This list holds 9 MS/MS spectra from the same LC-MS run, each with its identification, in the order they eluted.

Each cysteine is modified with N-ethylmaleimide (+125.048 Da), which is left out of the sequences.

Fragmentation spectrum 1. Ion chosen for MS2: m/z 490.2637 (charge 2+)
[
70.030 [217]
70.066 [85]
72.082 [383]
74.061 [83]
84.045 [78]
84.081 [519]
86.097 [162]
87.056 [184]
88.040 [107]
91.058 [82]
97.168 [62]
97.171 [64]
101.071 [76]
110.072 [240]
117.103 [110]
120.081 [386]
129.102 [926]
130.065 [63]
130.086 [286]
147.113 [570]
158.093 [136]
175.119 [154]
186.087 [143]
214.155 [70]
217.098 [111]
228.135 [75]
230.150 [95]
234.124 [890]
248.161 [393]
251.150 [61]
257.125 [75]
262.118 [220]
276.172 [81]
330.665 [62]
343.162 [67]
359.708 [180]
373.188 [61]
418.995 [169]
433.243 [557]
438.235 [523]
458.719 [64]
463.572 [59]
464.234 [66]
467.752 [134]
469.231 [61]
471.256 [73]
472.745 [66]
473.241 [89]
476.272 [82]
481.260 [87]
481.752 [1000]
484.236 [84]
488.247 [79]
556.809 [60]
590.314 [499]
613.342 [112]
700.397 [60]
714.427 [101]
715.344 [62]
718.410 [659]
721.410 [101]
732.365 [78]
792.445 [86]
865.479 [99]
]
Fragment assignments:
147.113 → y1 +K
248.161 → y2 +T
476.272 → y4 +EV
590.314 → y5 +N
718.410 → y6 +K
359.708 → y6^2+
865.479 → y7 +F
433.243 → y7^2+
262.118 → b2 +NF
732.365 → b6
129.102 → y1-H2O
130.086 → y1-NH3
230.150 → y2-H2O
700.397 → y6-H2O
373.188 → b3-NH3
715.344 → b6-NH3
87.056 → a1
234.124 → a2
481.260 → precursor-H2O^2+
481.752 → precursor-NH3^2+
276.172 → internal FK
343.162 → internal NEV
471.256 → internal KNEV
72.082 → imm V
74.061 → imm T
84.045 → imm E-H2O
84.081 → imm K-NH3
120.081 → imm F
Potential peptides:
* NFKNEVTK | secure

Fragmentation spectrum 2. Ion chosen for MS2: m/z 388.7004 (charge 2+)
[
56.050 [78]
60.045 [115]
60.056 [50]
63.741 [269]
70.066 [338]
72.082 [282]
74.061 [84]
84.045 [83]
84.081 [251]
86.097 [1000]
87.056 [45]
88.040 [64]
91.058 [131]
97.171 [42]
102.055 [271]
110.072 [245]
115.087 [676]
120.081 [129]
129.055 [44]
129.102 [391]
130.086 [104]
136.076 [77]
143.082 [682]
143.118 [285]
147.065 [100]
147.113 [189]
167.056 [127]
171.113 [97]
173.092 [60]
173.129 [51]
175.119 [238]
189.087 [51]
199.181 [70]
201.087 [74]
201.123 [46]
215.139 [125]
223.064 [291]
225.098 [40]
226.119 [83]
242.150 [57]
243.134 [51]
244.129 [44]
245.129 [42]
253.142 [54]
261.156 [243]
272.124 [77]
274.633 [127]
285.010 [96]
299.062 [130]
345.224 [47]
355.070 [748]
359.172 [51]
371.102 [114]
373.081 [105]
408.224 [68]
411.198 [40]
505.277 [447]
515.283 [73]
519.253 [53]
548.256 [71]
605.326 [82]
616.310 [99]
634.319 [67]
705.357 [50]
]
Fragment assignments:
147.113 → y1 +K
261.156 → y2 +N
408.224 → y3 +F
505.277 → y4 +P
253.142 → y4^2+
634.319 → y5 +E
705.357 → y6 +A
143.082 → b2 +AA
272.124 → b3 +E
129.102 → y1-H2O
130.086 → y1-NH3
616.310 → y5-H2O
115.087 → a2
244.129 → a3
359.172 → internal PFN
70.066 → imm P
84.045 → imm E-H2O
84.081 → imm K-NH3
87.056 → imm N
102.055 → imm E
120.081 → imm F
Potential peptides:
* AAEPFNK | secure

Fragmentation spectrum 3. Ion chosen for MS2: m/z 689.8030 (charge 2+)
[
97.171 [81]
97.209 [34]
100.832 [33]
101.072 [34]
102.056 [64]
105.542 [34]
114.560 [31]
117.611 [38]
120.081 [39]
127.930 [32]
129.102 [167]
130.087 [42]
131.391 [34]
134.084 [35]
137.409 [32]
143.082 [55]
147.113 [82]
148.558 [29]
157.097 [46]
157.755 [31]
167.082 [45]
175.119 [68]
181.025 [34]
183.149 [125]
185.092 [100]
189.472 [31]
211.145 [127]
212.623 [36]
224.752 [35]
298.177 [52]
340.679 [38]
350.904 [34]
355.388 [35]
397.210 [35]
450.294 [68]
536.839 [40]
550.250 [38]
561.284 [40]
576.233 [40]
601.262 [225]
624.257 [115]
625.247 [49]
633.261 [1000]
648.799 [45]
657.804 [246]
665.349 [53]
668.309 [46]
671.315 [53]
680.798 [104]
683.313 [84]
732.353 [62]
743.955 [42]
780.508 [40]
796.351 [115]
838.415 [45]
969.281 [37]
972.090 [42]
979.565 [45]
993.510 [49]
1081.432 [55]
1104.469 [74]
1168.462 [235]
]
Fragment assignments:
147.113 → y1 +K
796.351 → y7
1081.432 → y9 +GC
1168.462 → y10 +S
633.261 → y11^2+ +P
211.145 → b2 +LP
298.177 → b3 +S
129.102 → y1-H2O
130.087 → y1-NH3
732.353 → y7-CH4SO
1104.469 → y10-CH4SO
601.262 → y11-CH4SO^2+
624.257 → y11-H2O^2+
183.149 → a2
657.804 → precursor-CH4SO^2+
680.798 → precursor-H2O^2+
157.097 → internal PS-CO
167.082 → internal PS-H2O
185.092 → internal PS
101.072 → imm Q
102.056 → imm E
Potential peptides:
* LPSGCGEQTM[+15.9949]SK | probable

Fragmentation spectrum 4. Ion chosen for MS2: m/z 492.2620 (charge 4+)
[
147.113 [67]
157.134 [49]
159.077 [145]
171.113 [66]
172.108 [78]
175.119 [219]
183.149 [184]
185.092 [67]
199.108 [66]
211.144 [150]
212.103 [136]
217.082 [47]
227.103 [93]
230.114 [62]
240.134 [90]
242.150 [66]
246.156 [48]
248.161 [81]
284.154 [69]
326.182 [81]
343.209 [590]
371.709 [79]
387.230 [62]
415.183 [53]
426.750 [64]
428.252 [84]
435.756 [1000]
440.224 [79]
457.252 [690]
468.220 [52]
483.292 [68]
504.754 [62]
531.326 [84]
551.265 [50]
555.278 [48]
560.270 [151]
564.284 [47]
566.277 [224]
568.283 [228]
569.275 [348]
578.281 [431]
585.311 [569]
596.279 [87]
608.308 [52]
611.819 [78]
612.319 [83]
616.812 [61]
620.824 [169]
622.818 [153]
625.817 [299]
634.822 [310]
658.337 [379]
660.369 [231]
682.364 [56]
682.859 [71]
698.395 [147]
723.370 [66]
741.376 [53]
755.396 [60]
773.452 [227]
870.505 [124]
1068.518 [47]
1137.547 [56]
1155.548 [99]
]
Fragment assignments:
175.119 → y1 +R
246.156 → y2 +A
343.209 → y3 +P
172.108 → y3^2+
457.252 → y4 +N
585.311 → y5 +Q
698.395 → y6 +L
741.376 → b6
1155.548 → b10
578.281 → b10^2+
634.822 → b11^2+ +I
755.396 → b13^2+ +LQ
326.182 → y3-NH3
440.224 → y4-NH3
568.283 → y5-NH3
240.134 → b2-H2O
723.370 → b6-H2O
504.754 → b9-H2O^2+
1137.547 → b10-H2O
569.275 → b10-H2O^2+
625.817 → b11-H2O^2+
682.364 → b12-H2O^2+
171.113 → internal PT-CO
199.108 → internal PT
212.103 → internal NP
217.082 → internal SE
227.103 → internal EP
242.150 → internal LQ
415.183 → internal EPTS
483.292 → internal KKEP
682.859 → b12-H2O^2+ isotope
Potential peptides:
* EKKEPEPTSEILQNPAR | secure
Likely also present: LPIEIRDK (2+), giving y1 147.113, b2 211.144, y4 531.326, y5 660.369, y6 773.452, y7 870.505

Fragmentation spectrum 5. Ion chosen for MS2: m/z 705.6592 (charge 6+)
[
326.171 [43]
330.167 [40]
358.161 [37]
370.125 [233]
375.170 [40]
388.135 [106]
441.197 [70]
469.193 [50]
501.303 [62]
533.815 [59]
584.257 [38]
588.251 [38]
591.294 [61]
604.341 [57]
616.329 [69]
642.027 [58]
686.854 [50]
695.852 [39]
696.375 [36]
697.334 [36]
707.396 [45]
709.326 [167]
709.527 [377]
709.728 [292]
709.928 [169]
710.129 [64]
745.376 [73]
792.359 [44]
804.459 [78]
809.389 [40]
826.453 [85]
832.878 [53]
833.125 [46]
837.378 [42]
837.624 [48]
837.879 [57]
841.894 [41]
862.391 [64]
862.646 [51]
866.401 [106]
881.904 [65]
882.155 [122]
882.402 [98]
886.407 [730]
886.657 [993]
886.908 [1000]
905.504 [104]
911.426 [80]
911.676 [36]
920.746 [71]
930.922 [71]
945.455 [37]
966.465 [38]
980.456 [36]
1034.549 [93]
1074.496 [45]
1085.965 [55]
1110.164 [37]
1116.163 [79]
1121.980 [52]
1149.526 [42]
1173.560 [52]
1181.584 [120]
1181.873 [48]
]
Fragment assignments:
501.303 → y4
616.329 → y5 +D
745.376 → y6 +E
945.455 → y8 +EA
1074.496 → y9 +E
1173.560 → y10 +V
686.854 → y12^2+ +AK
866.401 → y15^2+ +DED
930.922 → y16^2+ +E
980.456 → y17^2+ +V
920.746 → y24^3+
1116.163 → y29^3+
330.167 → b3 +TVE
588.251 → b5 +EE
441.197 → b4-H2O
Potential peptides:
* TVEEEVPVEEEAKPEKSEDDVEDEDAKVEEAEDEKPK | probable
Likely also present: NIM[+15.9949]ETSLTQSLR (2+), giving b3 375.170, y5 604.341, y7 804.459, y8 905.504, y9 1034.549, y10 1181.584

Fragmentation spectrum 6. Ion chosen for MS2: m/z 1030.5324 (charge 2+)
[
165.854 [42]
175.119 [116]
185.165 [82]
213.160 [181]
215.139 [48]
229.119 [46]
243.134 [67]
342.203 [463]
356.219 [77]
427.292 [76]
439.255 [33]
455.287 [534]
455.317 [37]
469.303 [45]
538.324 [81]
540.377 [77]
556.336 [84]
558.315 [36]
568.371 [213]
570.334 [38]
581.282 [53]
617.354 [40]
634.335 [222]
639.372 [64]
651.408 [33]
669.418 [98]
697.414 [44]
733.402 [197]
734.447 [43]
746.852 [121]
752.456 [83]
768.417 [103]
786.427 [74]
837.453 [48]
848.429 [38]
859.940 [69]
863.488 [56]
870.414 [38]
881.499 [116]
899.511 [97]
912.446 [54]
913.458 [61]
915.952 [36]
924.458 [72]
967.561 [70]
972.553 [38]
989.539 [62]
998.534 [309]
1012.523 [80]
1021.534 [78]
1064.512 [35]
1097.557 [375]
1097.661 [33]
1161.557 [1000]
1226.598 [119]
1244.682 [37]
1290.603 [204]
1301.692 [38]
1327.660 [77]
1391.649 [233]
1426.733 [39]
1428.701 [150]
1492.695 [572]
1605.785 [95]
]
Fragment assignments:
175.119 → y1 +R
634.335 → y5
733.402 → y6 +V
848.429 → y7 +D
1064.512 → y9 +SE
1161.557 → y10 +P
581.282 → y10^2+
1290.603 → y11 +E
1391.649 → y12 +T
1492.695 → y13 +T
746.852 → y13^2+
1605.785 → y14 +I
859.940 → y15^2+ +L
924.458 → y16^2+ +E
213.160 → b2 +LV
342.203 → b3 +E
455.287 → b4 +L
568.371 → b5 +I
669.418 → b6 +T
899.511 → b8 +TE
1327.660 → b12
1426.733 → b13 +V
570.334 → y5-CH4SO
1097.557 → y10-CH4SO
1226.598 → y11-CH4SO
1428.701 → y13-CH4SO
915.952 → y16-NH3^2+
651.408 → b6-H2O
752.456 → b7-H2O
881.499 → b8-H2O
185.165 → a2
427.292 → a4
540.377 → a5
998.534 → precursor-CH4SO^2+
1021.534 → precursor-H2O^2+
215.139 → internal IT
229.119 → internal VE
243.134 → internal EL
356.219 → internal ELI
Potential peptides:
* LVELITTEPSEDVPM[+15.9949]SKR | secure

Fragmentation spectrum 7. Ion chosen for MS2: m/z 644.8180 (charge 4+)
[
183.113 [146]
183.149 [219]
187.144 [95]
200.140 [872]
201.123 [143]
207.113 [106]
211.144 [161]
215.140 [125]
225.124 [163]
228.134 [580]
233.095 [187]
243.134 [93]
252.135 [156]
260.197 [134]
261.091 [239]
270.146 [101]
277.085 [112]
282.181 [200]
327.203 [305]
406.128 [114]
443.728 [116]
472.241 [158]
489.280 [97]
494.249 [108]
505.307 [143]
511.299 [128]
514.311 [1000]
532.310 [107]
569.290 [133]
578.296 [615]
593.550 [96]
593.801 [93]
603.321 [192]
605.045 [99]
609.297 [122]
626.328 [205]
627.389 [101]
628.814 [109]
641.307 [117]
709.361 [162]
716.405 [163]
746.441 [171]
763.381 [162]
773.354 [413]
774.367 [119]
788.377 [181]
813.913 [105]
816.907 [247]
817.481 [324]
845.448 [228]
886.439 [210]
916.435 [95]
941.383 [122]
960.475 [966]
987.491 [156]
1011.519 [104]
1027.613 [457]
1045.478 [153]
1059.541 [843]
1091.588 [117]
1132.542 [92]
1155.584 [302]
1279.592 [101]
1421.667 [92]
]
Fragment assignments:
260.197 → y2 +LK
511.299 → y4 +NH
626.328 → y5 +D
773.354 → y6 +M[+15.9949]
886.439 → y7 +I
443.728 → y7^2+
987.491 → y8 +T
494.249 → y8^2+
1155.584 → y10 +PA
578.296 → y10^2+
813.913 → y14^2+
1421.667 → b13
609.297 → y5-NH3
709.361 → y6-CH4SO
1091.588 → y10-CH4SO
569.290 → y10-H2O^2+
628.814 → precursor-CH4SO^4+
252.135 → internal PAT-H2O
270.146 → internal PAT
406.128 → internal M[+15.9949]EE
472.241 → internal KDEV
Potential peptides:
* AAM[+15.9949]EEFAAIKDEVPATIM[+15.9949]DNHLK | probable
Likely also present: NLVDELNSINR (2+), giving b2 228.134, b3 327.203, y4 489.280, y5 603.321, y6 716.405, y7 845.448, y8 960.475, y9 1059.541

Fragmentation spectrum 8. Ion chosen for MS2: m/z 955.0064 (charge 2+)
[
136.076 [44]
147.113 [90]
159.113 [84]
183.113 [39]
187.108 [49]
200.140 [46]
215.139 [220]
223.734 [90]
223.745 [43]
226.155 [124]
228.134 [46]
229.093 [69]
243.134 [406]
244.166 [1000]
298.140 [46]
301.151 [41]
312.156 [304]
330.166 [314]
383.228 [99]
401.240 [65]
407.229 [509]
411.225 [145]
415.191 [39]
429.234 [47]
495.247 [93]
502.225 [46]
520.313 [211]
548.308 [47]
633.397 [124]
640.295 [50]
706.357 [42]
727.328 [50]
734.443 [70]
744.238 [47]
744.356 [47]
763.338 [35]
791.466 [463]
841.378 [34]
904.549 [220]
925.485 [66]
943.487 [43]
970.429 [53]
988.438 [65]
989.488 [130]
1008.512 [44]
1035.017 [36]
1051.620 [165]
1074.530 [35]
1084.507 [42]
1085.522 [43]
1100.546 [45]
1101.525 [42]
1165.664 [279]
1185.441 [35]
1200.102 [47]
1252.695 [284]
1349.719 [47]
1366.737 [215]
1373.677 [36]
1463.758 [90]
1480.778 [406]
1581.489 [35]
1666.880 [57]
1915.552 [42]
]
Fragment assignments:
147.113 → y1 +K
244.166 → y2 +P
407.229 → y3 +Y
520.313 → y4 +L
633.397 → y5 +I
734.443 → y6 +T
791.466 → y7 +G
904.549 → y8 +I
1051.620 → y9 +F
1165.664 → y10 +N
1252.695 → y11 +S
1366.737 → y12 +N
1480.778 → y13 +N
1666.880 → y15 +SV
243.134 → b2 +LE
330.166 → b3 +S
429.234 → b4 +V
744.356 → b7 +NNS
226.155 → y2-H2O
1349.719 → y12-NH3
1463.758 → y13-NH3
312.156 → b3-H2O
411.225 → b4-H2O
640.295 → b6-NH3
727.328 → b7-NH3
988.438 → b9-NH3
1100.546 → b10-H2O
1101.525 → b10-NH3
215.139 → a2
401.240 → a4
159.113 → internal SV-CO
187.108 → internal SV
229.093 → internal NN
301.151 → internal SVN
415.191 → internal SVNN
136.076 → imm Y
Potential peptides:
* LESVNNSNFIGTILYPK | secure

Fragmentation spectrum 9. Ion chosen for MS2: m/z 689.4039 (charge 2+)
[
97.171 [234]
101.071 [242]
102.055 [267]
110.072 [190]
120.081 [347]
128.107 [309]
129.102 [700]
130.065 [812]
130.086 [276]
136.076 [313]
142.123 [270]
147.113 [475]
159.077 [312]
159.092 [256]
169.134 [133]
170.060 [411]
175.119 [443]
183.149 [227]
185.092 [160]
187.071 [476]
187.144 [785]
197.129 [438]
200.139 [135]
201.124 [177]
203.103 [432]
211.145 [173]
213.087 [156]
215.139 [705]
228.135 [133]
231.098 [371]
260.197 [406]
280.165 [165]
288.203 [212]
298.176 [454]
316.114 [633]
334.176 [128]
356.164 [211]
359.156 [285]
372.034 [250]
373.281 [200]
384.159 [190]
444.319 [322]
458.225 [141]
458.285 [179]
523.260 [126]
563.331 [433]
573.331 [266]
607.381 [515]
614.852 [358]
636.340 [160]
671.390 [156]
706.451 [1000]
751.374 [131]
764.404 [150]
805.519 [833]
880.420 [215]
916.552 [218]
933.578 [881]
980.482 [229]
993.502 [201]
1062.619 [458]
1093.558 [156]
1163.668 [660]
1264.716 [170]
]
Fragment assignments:
147.113 → y1 +K
260.197 → y2 +I
373.281 → y3 +I
444.319 → y4 +A
607.381 → y5 +Y
706.451 → y6 +V
805.519 → y7 +V
933.578 → y8 +Q
1062.619 → y9 +E
1163.668 → y10 +T
1264.716 → y11 +T
215.139 → b2 +LT
129.102 → y1-H2O
130.086 → y1-NH3
916.552 → y8-NH3
573.331 → y10-H2O^2+
197.129 → b2-H2O
298.176 → b3-H2O
187.144 → a2
185.092 → internal TT-H2O
200.139 → internal QV-CO
203.103 → internal TT
213.087 → internal TE-H2O
228.135 → internal QV
231.098 → internal TE
334.176 → internal VYA
359.156 → internal TEQ
458.225 → internal TEQV
101.071 → imm Q
102.055 → imm E
136.076 → imm Y
Potential peptides:
* LTTEQVVYAIIK | secure

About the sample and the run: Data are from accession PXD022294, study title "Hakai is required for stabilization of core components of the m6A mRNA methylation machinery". The origin of the sample is Drosophila melanogaster. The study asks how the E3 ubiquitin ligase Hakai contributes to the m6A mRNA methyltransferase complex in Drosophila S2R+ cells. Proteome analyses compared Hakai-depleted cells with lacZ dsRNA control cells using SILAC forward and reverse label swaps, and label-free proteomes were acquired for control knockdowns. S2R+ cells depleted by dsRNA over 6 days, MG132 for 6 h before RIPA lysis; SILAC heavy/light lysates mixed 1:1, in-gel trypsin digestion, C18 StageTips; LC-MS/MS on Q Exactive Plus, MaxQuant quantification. Cleavage enzyme: trypsin. Note that the data were acquired on Q Exactive Plus with HCD fragmentation.